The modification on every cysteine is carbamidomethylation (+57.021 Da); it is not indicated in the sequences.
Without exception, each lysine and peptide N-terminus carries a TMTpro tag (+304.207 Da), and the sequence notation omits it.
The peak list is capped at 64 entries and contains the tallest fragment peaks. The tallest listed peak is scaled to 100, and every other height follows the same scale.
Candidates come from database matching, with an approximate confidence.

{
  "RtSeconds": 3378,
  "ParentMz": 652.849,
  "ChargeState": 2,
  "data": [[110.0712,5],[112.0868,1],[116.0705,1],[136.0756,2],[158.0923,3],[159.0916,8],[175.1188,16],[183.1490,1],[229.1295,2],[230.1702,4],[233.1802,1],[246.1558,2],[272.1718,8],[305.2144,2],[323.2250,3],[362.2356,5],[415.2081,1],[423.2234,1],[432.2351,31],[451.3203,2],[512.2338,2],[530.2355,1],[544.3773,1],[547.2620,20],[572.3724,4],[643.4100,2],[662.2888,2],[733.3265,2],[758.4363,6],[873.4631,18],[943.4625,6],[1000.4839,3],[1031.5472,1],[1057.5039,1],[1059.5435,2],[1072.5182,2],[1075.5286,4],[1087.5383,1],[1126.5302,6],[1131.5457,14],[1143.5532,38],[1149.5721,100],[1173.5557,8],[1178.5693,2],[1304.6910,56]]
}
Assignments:
- 112.0868: immonium R-NH3
- 158.0923: y1-NH3
- 159.0916: immonium W
- 175.1188: y1
- 229.1295: y2-NH3
- 246.1558: y2
- 305.2144: whole tag
- 362.2356: b1
- 415.2081: y3-NH3
- 432.2351: y3
- 512.2338: internal PLADD
- 530.2355: y4-NH3
- 544.3773: a3
- 547.2620: y4
- 572.3724: b3
- 643.4100: b4
- 662.2888: y5
- 733.3265: y6
- 758.4363: b5
- 873.4631: b6
- 943.4625: y8
- 1031.5472: a7
- 1059.5435: b7
- 1304.6910: p
Best hit: GPLADDWAR, near certain, 99%
Mods: only the fixed ones | Cleavages seen: 7 of 8 | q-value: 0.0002 | Protein match: Membrane-associated phosphatidylinositol transfer protein 1 (Pitpnm1, Q5U2N3) | Location: 170-178 | Protein's organism: Rattus norvegicus | Precursor neutral mass: 1303.683 Da | Residues whose order the peaks leave open: P2-L3

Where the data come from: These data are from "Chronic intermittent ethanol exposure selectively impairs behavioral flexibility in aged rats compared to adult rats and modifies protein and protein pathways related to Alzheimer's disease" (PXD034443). The sample was taken from Rattus norvegicus. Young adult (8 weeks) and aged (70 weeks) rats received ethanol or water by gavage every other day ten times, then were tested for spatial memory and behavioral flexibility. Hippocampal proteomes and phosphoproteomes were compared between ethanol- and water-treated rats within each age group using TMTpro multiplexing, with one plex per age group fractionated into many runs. Sample details: material: hippocampus; time: young adult (8 weeks old at start); tmt mix: ethanol gavage and water gavage rats; fraction: 21. Digested with trypsin. Data were collected on Q Exactive HF.